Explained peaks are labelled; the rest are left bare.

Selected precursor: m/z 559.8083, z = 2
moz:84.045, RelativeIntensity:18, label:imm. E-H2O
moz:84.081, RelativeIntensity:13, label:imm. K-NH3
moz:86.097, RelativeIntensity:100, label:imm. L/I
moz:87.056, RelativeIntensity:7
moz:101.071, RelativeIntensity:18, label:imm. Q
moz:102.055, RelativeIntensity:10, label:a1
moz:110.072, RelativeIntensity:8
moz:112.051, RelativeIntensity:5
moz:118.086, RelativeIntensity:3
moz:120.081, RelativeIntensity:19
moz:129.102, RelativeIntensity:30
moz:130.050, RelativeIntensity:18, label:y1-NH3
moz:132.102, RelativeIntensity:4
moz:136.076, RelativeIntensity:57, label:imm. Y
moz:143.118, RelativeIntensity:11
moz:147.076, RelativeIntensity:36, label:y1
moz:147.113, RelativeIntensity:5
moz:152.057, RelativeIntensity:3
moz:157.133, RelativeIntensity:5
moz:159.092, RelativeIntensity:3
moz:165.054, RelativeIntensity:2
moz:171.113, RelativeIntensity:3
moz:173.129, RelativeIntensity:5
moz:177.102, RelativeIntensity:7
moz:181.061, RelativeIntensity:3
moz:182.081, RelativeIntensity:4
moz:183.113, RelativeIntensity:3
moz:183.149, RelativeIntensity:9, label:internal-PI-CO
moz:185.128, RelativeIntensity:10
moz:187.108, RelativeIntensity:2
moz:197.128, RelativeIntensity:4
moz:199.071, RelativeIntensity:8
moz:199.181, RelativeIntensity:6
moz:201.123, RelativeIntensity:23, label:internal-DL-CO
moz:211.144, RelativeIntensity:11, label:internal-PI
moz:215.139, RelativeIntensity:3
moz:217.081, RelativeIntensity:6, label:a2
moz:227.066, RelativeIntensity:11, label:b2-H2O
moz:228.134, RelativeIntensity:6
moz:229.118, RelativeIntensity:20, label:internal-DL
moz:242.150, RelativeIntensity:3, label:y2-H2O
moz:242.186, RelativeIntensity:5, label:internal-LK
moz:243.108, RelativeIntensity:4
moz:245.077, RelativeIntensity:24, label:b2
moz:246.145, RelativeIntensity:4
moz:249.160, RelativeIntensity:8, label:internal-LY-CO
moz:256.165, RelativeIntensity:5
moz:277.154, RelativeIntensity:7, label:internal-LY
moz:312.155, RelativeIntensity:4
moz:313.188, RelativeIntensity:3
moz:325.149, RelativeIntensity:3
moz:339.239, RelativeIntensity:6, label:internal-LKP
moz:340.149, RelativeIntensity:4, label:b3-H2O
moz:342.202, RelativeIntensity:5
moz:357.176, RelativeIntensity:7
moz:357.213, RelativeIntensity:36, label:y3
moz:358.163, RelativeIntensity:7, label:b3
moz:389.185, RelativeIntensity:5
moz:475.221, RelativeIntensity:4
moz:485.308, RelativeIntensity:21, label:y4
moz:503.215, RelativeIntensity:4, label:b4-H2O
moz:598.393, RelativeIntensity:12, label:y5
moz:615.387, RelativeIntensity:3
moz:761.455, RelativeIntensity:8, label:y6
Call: EDLYLKPIQ
Certainty: 99%
Mods: none; Precursor error: +0.1 ppm; Intensity explained: 70%; Source protein: Elongation factor 2 (Eef2, P58252); Protein's organism: Mus musculus; Order not fixed by the main ion series: E1-D2, P7-I8

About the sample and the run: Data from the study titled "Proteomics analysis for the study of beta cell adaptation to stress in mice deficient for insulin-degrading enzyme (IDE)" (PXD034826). Sampled organism(s): Mus musculus. Conditions of this sample: strain: NOD; material: pancreatic islets. Proteins were subjected to digestion with trypsin. Tandem mass spectra were obtained on timsTOF. These are deconvoluted peaks, so an ion of higher charge, the precursor included, can appear at its 1+ m/z.